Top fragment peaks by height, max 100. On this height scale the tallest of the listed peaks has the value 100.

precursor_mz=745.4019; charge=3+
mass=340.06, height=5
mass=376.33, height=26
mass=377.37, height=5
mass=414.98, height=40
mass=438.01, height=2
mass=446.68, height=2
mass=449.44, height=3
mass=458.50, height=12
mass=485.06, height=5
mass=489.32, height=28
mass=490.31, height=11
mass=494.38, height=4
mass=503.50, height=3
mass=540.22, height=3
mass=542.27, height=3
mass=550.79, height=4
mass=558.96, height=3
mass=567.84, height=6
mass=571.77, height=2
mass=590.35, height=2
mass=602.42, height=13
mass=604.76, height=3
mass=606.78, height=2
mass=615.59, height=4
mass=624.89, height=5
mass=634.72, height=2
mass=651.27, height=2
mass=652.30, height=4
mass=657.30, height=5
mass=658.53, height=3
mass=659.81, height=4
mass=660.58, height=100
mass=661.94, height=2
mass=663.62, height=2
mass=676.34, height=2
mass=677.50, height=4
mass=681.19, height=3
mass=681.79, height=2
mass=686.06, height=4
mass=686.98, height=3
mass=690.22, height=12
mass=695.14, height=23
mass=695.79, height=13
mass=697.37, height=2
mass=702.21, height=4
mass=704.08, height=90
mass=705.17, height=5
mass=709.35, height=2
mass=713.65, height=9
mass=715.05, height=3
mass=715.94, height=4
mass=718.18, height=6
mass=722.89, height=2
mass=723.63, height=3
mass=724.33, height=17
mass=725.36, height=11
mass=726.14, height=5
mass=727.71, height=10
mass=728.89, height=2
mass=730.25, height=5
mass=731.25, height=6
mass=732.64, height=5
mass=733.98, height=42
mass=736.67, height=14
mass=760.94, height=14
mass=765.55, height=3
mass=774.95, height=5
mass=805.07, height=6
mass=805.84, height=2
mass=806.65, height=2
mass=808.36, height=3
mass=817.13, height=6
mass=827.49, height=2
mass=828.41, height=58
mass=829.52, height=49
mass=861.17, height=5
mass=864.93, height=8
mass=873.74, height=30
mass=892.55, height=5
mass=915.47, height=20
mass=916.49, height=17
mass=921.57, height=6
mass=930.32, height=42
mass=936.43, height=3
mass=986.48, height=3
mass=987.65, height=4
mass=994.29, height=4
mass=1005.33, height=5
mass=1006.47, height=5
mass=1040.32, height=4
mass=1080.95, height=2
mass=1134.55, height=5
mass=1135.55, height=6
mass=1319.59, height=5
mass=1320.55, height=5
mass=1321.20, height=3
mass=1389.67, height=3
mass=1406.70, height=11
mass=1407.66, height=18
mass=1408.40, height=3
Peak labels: 376.33 [y1 +K[TMT6plex]] | 489.32 [y2 +L] | 602.42 [y3 +I] | 828.41 [y5 +PE] | 414.98 [y5^2+] | 915.47 [y6 +S] | 458.50 [y6^2+] | 986.48 [y7 +A] | 590.35 [b4] | 1005.33 [b8] | 1134.55 [b9 +E] | 1319.59 [b11 +NA] | 660.58 [b11^2+] | 1406.70 [b12 +S] | 704.08 [b12^2+] | 873.74 [b15^2+ +PEI] | 930.32 [b16^2+ +L] | 695.14 [b12-H2O^2+] | 377.37 [y1 iso1] | 490.31 [y2 iso1] | 1320.55 [b11 iso1]
Proposed sequence: [TMT6plex]-GSSESQSLENASPEILK[TMT6plex] (confidence 0.99)
Mods: a TMT 6/10/11-plex tag on the N-terminus and a TMT 6/10/11-plex tag on K17
Formula: C89[13C]8H162N22[15N]2O35
Mass error: -0.2 ppm
Bond coverage: 9 of 16
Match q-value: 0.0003
From protein: Remodeling and spacing factor 1 (Rsf1, E9PWW9)
Location: 657-673
Protein's organism: Mus musculus
Order not shown by the fragments: G1-E4, S5-L8, P13-E14

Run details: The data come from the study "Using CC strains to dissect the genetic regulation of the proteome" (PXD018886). The origin of the sample is Mus musculus. The enzyme used for digestion was trypsin. Fragmentation by CID; spectra measured on Orbitrap Fusion Lumos. Fragment m/z values are accurate only to about 0.5.